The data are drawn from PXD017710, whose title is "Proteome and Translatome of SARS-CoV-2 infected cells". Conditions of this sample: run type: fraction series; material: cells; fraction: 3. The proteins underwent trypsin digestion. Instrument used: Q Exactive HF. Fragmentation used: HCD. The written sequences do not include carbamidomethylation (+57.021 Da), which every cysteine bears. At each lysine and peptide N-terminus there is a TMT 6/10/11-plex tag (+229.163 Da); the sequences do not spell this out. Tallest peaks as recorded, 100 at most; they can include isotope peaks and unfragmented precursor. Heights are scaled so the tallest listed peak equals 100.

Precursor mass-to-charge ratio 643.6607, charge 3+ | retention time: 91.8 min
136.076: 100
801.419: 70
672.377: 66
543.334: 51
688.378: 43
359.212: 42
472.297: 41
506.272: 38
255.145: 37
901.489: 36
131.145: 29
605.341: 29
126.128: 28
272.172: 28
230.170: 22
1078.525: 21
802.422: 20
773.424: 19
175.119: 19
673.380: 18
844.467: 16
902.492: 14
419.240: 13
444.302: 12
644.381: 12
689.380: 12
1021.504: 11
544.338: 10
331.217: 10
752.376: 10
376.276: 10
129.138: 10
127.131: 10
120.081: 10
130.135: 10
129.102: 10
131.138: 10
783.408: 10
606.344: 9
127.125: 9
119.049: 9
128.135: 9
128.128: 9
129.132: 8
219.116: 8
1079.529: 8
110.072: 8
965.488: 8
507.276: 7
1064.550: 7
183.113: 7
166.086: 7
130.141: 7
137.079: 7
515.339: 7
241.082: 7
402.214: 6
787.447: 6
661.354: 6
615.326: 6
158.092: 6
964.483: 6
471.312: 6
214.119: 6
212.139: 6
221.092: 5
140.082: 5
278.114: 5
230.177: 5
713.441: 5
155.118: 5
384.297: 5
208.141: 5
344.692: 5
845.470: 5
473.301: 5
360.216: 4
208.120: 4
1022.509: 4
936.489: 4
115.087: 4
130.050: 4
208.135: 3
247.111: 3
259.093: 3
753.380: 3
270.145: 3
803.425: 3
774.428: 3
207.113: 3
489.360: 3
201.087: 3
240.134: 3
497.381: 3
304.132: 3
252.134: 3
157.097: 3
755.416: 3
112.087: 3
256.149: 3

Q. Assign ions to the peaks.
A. 112.087 is R-NH3 immonium, 120.081 is F immonium, 126.128 is reporter ion, 127.125 is reporter ion, 127.131 is reporter ion, 128.128 is reporter ion, 128.135 is reporter ion, 129.102 is internal-GV-CO, 129.132 is reporter ion, 129.138 is reporter ion, 130.135 is reporter ion, 130.141 is reporter ion, 131.138 is reporter ion, 131.145 is reporter ion, 136.076 is Y immonium, 137.079 is Y immonium isotope, 157.097 is internal-GV, 158.092 is y1-NH3+, 175.119 is y1+, 201.087 is internal-AE, 214.119 is internal-GGV, 219.116 is internal-VM[Oxidation]-CO, 221.092 is internal-YG, 230.170 is cleaved tag, 241.082 is internal-EE-H2O, 247.111 is internal-VM[Oxidation], 255.145 is y2-NH3+, 256.149 is y2-NH3+ isotope, 259.093 is internal-EE, 272.172 is y2+, 278.114 is internal-YGG, 304.132 is internal-GVM[Oxidation], 331.217 is a1+, 359.212 is b1+, 360.216 is b1+ isotope, 402.214 is y3-NH3+, 419.240 is y3+, 444.302 is a2+, 472.297 is b2+, 473.301 is b2+ isotope, 506.272 is y4+, 507.276 is y4+ isotope, 515.339 is a3+, 543.334 is b3+, 544.338 is b3+ isotope, 605.341 is y5+, 606.344 is y5+ isotope, 644.381 is a4+, 672.377 is b4+, 673.380 is b4+ isotope, 688.378 is y6-CH4SO+, 689.380 is y6-CH4SO+ isotope, 752.376 is y6+, 753.380 is y6+ isotope, 773.424 is a5+, 774.428 is a5+ isotope, 783.408 is b5-H2O+, 787.447 is y7-CH4SO+, 801.419 is b5+, 802.422 is b5+ isotope, 803.425 is b5+ 2nd isotope, 844.467 is y8-CH4SO+, 845.470 is y8-CH4SO+ isotope, 901.489 is y9-CH4SO+, 902.492 is y9-CH4SO+ isotope, 936.489 is a6+, 964.483 is b6+, 965.488 is y9+, 1021.504 is b7+, 1022.509 is b7+ isotope, 1064.550 is y10-CH4SO+, 1078.525 is b8+, 1079.529 is b8+ isotope

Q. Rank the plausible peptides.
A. EIAEEYGGVM[Oxidation]VSFPR [secure]